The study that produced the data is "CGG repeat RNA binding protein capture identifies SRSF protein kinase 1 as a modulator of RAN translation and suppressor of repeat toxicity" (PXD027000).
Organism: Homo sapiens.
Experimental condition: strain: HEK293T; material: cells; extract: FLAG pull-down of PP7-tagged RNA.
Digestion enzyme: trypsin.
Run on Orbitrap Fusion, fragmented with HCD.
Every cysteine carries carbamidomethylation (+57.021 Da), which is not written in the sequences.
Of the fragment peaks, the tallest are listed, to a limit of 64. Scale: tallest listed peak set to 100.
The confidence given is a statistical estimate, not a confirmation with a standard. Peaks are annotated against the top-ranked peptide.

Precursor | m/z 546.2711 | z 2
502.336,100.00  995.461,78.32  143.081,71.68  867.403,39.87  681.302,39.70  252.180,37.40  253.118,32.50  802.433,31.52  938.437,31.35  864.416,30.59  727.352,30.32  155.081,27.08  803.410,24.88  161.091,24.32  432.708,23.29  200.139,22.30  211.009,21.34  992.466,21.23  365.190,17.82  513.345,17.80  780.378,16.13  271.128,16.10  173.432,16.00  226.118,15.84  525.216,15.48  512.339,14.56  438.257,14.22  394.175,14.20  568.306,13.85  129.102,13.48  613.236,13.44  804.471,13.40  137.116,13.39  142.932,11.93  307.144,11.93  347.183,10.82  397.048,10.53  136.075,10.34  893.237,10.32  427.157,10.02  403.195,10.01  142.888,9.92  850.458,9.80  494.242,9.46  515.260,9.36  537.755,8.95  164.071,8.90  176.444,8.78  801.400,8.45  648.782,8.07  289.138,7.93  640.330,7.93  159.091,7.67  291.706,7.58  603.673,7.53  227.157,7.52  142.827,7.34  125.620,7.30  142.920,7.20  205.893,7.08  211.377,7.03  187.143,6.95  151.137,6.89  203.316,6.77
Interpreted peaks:
y2 252.180
y3 438.257
y5 640.330
y6 727.352
y7 864.416
y7++ 432.708
b3 365.190
y1-H2O 137.116
b3-H2O 347.183
a2 200.139
precursor-NH3++ 537.755
immonium W 159.091
Proposed peptides: {"NIHSSDWPK(+8)": "high, 99%"}
Monoisotopic mass: 1090.5287 Da; Share of listed intensity explained: 19%; Bond coverage: 5 of 8; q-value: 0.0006; Protein match: RNA transcription, translation and transport factor protein (RTRAF, Q9Y224); Location: 50-58; Protein's organism: Homo sapiens; Observed mass: 1090.528 Da; Stretches of unproven order: N1-I2, S5-D6, P8-K9